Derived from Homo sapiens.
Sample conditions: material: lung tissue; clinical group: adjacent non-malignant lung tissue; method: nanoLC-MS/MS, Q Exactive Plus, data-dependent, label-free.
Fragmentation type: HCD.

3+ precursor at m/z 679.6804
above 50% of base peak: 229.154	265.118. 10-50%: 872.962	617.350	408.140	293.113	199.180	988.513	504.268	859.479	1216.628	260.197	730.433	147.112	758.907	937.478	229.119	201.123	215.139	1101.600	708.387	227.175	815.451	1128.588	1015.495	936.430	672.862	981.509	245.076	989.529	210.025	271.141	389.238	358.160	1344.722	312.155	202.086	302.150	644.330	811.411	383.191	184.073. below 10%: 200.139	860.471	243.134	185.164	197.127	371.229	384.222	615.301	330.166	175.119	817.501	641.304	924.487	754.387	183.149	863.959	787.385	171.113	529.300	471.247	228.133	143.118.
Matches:
* YEDLTAKDIEEIIDELK	0.99
Formula: C90H145N19O34
Calculated monoisotopic mass: 2036.0201 Da
Intensity explained: 68%
Bond coverage: 16 of 16
Protein's organism: Homo sapiens
Neutral mass: 2036.019 Da
Residues the ladder does not order: none
Annotated peaks:
| m/z | ion |
|---|---|
| 147.112 | y1 |
| 197.127 | internal-LT-H2O |
| 199.180 | internal-II-CO |
| 200.139 | internal-AK |
| 201.123 | internal-DL-CO |
| 215.139 | internal-LT |
| 227.175 | internal-II |
| 229.119 | internal-DL |
| 243.134 | internal-IE |
| 245.076 | internal-ED |
| 260.197 | y2 |
| 265.118 | a2 |
| 293.113 | b2 |
| 312.155 | internal-DLT-H2O |
| 330.166 | internal-DLT |
| 358.160 | internal-EDL |
| 371.229 | y3-H2O |
| 389.238 | y3 |
| 408.140 | b3 |
| 471.247 | internal-EIID |
| 504.268 | y4 |
| 617.350 | y5 |
| 672.862 | y11++ |
| 708.387 | y12++ |
| 730.433 | y6 |
| 758.907 | y13++ |
| 815.451 | y14++ |
| 859.479 | y7 |
| 863.959 | y15-H2O++ |
| 872.962 | y15++ |
| 936.430 | b8 |
| 937.478 | y16++ |
| 988.513 | y8 |
| 1101.600 | y9 |
| 1216.628 | y10 |
| 1344.722 | y11 |